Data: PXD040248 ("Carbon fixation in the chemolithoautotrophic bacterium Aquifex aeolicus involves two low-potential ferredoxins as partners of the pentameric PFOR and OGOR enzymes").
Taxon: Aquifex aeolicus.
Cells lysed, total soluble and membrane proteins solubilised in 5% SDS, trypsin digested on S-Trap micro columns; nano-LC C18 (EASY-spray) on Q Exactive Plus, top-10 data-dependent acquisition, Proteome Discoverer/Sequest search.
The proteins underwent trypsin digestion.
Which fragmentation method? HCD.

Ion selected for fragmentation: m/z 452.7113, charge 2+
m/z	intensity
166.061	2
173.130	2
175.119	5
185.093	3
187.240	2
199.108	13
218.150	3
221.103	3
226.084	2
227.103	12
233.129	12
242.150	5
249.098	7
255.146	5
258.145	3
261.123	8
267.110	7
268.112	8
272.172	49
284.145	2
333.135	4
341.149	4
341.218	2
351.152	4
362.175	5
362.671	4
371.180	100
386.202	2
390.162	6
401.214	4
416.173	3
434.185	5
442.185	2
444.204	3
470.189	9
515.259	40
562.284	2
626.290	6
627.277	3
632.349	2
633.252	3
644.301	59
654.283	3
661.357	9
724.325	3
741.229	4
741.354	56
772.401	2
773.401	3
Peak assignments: 175.12 -> y1; 272.17 -> y2; 401.21 -> y3; 515.26 -> y4; 644.30 -> y5; 741.35 -> y6; 371.18 -> y6(2+); 261.12 -> b2; 390.16 -> b3; 633.25 -> b5; 255.15 -> y2-NH3; 626.29 -> y5-H2O; 627.28 -> y5-NH3; 724.33 -> y6-NH3; 362.67 -> y6-NH3(2+); 233.13 -> a2; 362.18 -> a3; 199.11 -> internal PE-CO; 227.10 -> internal PE; 341.15 -> internal PEN; 470.19 -> internal PENE
Match: YPENEPR
Assignment confidence: near certain
Modified residues: none
Calculated monoisotopic mass: 903.4086 Da
Precursor mass error: -0.7 ppm
Bond coverage: 6 of 6
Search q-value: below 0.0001
Source protein: Glutamate synthase [NADPH] large chain (gltB, O67512)
Protein positions: 1206-1212
Observed mass: 903.408 Da